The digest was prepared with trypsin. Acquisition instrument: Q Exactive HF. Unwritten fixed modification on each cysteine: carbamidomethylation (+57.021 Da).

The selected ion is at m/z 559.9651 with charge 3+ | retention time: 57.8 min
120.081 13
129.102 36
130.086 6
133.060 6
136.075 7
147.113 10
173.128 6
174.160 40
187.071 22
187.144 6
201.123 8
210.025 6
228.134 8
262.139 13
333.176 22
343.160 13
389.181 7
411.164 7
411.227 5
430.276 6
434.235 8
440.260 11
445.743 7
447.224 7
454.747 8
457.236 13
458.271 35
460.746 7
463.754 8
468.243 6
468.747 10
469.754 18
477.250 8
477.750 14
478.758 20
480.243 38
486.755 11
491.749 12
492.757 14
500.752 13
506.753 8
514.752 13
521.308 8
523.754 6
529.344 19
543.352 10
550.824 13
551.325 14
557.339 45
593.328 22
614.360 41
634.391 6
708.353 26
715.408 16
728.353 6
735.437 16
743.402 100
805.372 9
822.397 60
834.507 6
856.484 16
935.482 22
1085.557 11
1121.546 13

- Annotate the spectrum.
  147.113 y1; 262.139 y2; 333.176 y3; 480.243 y4; 593.328 y5; 708.353 y6; 822.397 y7; 935.482 y8; 468.243 y8++; 1121.546 y10; 458.271 b4; 557.339 b5; 614.360 b6; 743.402 b7; 856.484 b8; 1085.557 b10; 129.102 y1-H2O; 130.086 y1-NH3; 805.372 y7-NH3; 523.754 y9-H2O++; 440.260 b4-H2O; 477.250 b9-NH3++; 430.276 a4; 529.344 a5; 715.408 a7; 173.128 internal IS-CO; 187.071 internal GE; 201.123 internal IS; 228.134 internal LN; 343.160 internal LND; 447.224 internal DLFA; 120.081 F immonium

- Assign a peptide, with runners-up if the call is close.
  RISTVGELNDLFADK
Confidence: almost certain

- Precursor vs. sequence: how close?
  The computed m/z is 559.9651; the error is therefore +0.1 ppm.